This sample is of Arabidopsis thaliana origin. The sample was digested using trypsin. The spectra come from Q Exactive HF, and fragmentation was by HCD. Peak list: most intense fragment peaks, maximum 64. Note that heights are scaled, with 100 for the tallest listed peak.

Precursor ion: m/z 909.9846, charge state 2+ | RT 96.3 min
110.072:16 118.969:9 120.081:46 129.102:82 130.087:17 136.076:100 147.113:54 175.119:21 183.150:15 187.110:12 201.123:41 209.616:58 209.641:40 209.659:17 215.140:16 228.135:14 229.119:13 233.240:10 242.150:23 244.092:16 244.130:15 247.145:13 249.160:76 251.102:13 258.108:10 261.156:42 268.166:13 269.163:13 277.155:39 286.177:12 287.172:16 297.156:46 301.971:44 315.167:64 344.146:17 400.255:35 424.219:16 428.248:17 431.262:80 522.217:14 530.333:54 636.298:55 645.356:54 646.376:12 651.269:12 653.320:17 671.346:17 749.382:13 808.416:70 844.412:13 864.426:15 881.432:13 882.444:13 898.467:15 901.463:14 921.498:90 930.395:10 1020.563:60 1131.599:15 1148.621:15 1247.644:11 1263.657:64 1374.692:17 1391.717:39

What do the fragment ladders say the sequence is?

Neutral mass 1817.955 Da (precursor m/z 909.9846, 2+).

y ladder as read from the C-terminus, with water plus a proton (19.018) as the base:
y1 147.113: +128.095 = K
y(n) 431.262: +284.149 = possibly Q + R (order not shown)
y(n) 530.333: +99.071 = V
y(n) 645.356: +115.023 = D
y(n) 808.416: +163.060 = Y
y(n) 921.498: +113.082 = L/I
y(n) 1020.563: +99.065 = V
y(n) 1148.621: +128.058 = Q
y(n) 1263.657: +115.036 = D
y(n) 1391.717: +128.060 = Q
MH+ exceeds the last y ion by 427.24, corresponding to an unread stretch

b series, N-terminal residue first, counted from a proton (1.007):
b(n) 228.135: +227.128 = possibly A + R, or L/I + N, or Q + V (order not shown)
b(n) 315.167: +87.032 = S
b(n) 428.248: +113.081 = L/I
b(n) 671.346: +243.098 = possibly D + Q, or E + N, or G + W (order not shown)
b(n) 898.467: +227.121 = possibly A + R, or L/I + N, or Q + V (order not shown)

From these steps alone: <gap 227.128>SLQDQVLYDV<gap 284.149>K. I and L are not distinguished.

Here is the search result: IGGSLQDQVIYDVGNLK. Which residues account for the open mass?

Gap 227.128 -> IGG (227.127)
Gap 284.149 -> GNL (284.148)
Total: 1817.952 Da calculated, 1817.955 Da from the precursor.

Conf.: firm, 98%
Identified fragments:
mz,ion
136.076,immonium Y
921.498,y8
129.102,y1-H2O
431.262,y4
249.160,internal IY-CO
808.416,y7
315.167,b4
1263.657,y11
1020.563,y9
147.113,y1
530.333,y5
645.356,y6
297.156,b4-H2O
201.123,internal SL
277.155,internal IY
1391.717,y12
400.255,a5
242.150,internal LQ
671.346,b7
428.248,b5
130.087,y1-NH3
1374.692,y12-NH3
653.320,b7-H2O
244.092,internal QD
287.172,a4
1148.621,y10
1131.599,y10-NH3
898.467,b9
901.463,parent-NH3²⁺
228.135,b3
881.432,b9-NH3